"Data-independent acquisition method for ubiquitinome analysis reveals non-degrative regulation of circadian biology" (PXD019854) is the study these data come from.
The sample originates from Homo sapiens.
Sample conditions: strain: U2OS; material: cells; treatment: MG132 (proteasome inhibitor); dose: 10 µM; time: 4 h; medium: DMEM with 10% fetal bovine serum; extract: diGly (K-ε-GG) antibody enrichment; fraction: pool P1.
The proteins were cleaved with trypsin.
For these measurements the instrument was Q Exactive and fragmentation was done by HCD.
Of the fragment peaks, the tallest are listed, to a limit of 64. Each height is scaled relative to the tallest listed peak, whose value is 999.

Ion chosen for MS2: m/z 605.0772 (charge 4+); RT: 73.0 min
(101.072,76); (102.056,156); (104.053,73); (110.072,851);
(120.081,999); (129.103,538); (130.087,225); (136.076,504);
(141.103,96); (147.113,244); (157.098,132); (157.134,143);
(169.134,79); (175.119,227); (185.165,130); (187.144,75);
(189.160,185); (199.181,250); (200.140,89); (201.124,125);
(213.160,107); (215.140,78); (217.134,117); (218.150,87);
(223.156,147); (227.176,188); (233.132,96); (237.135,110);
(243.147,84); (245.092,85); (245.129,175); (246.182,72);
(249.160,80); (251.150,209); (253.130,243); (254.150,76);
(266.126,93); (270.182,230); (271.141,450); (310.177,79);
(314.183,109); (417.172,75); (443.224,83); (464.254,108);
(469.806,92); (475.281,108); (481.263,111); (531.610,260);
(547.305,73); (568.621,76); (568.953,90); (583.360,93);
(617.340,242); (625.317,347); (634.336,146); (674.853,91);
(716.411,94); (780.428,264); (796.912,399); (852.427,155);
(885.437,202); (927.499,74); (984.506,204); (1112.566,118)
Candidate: AK[+114.0429]GVLLEPFVHQVGGHSC[+57.0215]VLR 0.99
Mods: a diglycine remnant of ubiquitin on K2 and carbamidomethylation on C18 | Elemental formula: C107H173N33O29S | Bonds covered: 11 of 20 | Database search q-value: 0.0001 | Observed mass: 2416.280 Da
Annotated peaks:
120.081: F immonium
110.072: H immonium
796.912: y(14)^2
625.317: y(11)^2
531.610: y(14)^3
270.182: int(GVL)
175.119: y(1)
984.506: y(9)
885.437: y(8)
102.056: E immonium
852.427: y(15)-H2O^2
634.336: y(5)
1112.566: y(10)
314.183: b(2)
583.360: b(5)
674.853: y(12)^2
443.224: y(8)^2
101.072: Q immonium
547.305: y(4)